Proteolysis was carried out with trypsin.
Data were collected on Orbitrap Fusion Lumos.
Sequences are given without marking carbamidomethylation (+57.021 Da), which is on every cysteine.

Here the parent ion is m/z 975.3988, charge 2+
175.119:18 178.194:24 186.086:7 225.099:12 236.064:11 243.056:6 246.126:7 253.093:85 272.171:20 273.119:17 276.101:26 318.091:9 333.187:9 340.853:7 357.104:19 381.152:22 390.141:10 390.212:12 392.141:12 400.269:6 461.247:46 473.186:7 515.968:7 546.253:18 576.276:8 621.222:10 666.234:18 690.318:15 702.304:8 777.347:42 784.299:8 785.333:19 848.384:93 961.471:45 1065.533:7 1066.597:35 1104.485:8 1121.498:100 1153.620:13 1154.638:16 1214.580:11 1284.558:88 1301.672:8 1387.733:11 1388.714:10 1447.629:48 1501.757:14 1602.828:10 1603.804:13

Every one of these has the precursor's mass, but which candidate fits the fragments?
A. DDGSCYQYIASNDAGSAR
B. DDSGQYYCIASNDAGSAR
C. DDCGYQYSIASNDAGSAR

Final answer: B, DDSGQYYCIASNDAGSAR. Looking at matched b and y ions, we get 9 for A, 14 for B and 9 for C.

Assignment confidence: 0.99
Peak annotations: y1 = 175.119 | internal GQ = 186.086 | internal SGQ = 273.119 | b3 = 318.091 | y3 = 333.187 | b4-H2O = 357.104 | y4 = 390.212 | y5 = 461.247 | y6 = 576.276 | b6 = 666.234 | y7 = 690.318 | y8 = 777.347 | y9 = 848.384 | y10 = 961.471 | y11-NH3 = 1104.485 | y11 = 1121.498 | y12 = 1284.558 | y13 = 1447.629